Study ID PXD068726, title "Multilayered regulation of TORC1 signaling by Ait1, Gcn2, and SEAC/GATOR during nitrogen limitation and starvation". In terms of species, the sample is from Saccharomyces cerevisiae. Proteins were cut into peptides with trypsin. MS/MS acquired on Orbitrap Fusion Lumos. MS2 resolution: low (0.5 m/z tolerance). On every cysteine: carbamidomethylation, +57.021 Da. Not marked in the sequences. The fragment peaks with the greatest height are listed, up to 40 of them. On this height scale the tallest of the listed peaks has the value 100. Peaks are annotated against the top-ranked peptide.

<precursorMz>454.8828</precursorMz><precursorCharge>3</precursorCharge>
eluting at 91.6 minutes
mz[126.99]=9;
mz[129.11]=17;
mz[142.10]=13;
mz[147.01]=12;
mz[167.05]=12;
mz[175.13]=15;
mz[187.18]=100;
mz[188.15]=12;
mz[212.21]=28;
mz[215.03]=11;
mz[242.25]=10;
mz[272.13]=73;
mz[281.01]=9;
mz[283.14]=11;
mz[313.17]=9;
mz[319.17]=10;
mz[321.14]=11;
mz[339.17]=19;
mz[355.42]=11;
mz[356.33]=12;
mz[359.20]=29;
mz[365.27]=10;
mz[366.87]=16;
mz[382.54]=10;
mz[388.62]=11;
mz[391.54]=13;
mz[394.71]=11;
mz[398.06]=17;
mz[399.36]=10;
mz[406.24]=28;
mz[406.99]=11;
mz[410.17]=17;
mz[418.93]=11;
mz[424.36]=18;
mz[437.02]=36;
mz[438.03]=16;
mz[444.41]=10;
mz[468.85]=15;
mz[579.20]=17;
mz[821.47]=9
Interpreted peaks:
m/z 175.13: y1
m/z 272.13: y2
m/z 339.17: y5^2+
m/z 215.03: b2
m/z 187.18: a2
Candidate peptides:
#1 DVPNFIHST[Phospho]PR (prob. 0.70)
#2 DVPNFIHS[Phospho]TPR (prob. 0.30)
Too few site-determining ions to place the modification firmly.
Taxon: Saccharomyces cerevisiae | Measured neutral mass: 1361.627 Da